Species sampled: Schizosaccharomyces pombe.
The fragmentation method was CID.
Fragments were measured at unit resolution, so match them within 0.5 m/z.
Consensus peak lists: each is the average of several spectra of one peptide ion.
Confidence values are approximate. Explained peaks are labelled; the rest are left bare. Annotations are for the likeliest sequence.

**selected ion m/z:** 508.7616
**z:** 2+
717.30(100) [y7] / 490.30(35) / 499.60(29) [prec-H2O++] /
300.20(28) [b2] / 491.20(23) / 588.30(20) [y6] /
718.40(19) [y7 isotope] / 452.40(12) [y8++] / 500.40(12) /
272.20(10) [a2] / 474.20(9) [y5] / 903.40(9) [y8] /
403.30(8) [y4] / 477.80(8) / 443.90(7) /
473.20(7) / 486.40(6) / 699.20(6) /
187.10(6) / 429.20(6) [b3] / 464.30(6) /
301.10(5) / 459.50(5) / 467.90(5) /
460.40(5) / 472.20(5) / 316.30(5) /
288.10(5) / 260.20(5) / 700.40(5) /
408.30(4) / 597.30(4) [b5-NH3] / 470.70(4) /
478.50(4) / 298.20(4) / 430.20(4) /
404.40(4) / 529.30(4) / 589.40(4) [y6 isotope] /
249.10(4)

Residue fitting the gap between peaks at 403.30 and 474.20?
A residue mass of 71.04, that of alanine (A), matches the observed gap of 70.90.

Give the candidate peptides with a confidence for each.
IWENAGQAK 0.99

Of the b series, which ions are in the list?
b2 and b3.

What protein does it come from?
Probable peptidyl-tRNA hydrolase 2 (SPAC19A8.14, O13830), residues 133 to 141.

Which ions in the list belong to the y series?
y4, y5, y6, y7 and y8.